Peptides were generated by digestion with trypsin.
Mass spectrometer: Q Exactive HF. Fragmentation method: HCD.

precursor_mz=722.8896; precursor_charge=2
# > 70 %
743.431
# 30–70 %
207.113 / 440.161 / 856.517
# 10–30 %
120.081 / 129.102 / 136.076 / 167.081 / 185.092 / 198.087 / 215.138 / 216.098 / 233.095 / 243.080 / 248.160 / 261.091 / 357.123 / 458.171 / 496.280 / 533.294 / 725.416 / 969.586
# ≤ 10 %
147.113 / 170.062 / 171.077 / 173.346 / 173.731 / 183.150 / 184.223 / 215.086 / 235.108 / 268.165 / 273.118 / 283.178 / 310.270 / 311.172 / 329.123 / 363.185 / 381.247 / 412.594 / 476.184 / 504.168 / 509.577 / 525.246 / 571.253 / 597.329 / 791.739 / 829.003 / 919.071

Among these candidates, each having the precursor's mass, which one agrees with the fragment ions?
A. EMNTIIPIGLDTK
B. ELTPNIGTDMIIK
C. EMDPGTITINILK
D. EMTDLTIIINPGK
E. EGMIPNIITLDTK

EMNTIIPIGLDTK, labeled A.

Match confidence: very high
Interpreted peaks: {"129.102": "y1-H2O", "147.113": "y1", "198.087": "int. NT-H2O", "215.138": "int. TI", "216.098": "int. NT", "233.095": "a2", "243.080": "b2-H2O", "248.160": "y2", "261.091": "b2", "268.165": "int. PIG", "357.123": "b3-H2O", "363.185": "y3", "381.247": "int. IPIG", "458.171": "b4-H2O", "476.184": "b4", "496.280": "int. PIGLD", "533.294": "y5", "571.253": "b5-H2O", "597.329": "int. PIGLDT", "725.416": "y7-H2O", "743.431": "y7", "856.517": "y8", "969.586": "y9"}